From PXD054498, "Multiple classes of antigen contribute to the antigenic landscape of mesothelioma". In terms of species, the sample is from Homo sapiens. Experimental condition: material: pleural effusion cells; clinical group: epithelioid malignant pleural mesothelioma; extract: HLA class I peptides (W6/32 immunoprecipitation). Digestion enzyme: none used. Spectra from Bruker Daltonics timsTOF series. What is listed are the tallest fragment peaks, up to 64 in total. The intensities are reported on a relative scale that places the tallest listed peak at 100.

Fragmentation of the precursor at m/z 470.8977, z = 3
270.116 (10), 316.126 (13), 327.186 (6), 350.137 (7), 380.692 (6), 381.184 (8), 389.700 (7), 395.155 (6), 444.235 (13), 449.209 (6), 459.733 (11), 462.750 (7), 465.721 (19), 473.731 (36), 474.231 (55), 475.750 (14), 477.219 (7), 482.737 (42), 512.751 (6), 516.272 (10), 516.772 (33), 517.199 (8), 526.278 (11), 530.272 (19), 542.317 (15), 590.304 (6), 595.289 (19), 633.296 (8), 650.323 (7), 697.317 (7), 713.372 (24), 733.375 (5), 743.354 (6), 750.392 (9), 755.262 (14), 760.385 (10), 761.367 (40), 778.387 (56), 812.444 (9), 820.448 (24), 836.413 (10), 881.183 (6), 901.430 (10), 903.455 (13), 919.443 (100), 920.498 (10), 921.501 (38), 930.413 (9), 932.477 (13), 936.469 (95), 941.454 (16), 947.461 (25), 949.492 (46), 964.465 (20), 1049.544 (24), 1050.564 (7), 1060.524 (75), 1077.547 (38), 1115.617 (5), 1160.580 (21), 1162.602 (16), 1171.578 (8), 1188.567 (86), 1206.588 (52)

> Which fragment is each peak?
| m/z | ion |
|---|---|
| 936.469 | a7+ |
| 1188.567 | b9-H2O+ |
| 1060.524 | b8-NH3+ |
| 778.387 | b6+ |
| 1206.588 | b9+ |
| 482.737 | b7++ |
| 1077.547 | b8+ |
| 473.731 | b7-H2O++ |
| 1049.544 | a8+ |
| 964.465 | b7+ |
| 530.272 | b8-H2O++ |
| 595.289 | b9-NH3++ |
| 316.126 | y2-H2O+ |
| 760.385 | b6-H2O+ |
| 750.392 | a6+ |
| 633.296 | y4+ |
| 381.184 | b6-NH3++ |
| 389.700 | b6++ |
| 650.323 | b5+ |
| 1050.564 | a8+ isotope |
| 380.692 | b6-H2O++ |

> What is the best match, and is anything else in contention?
  QEHVRQWLEW	99%

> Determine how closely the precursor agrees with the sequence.
Theory gives m/z 470.9020; the error is then -9.0 ppm.

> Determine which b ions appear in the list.
b5, b6, b7, b8 and b9.

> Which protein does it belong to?
Friend leukemia integration 1 transcription factor (FLI1, Q01543), residues 135 to 144.

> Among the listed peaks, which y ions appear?
y4.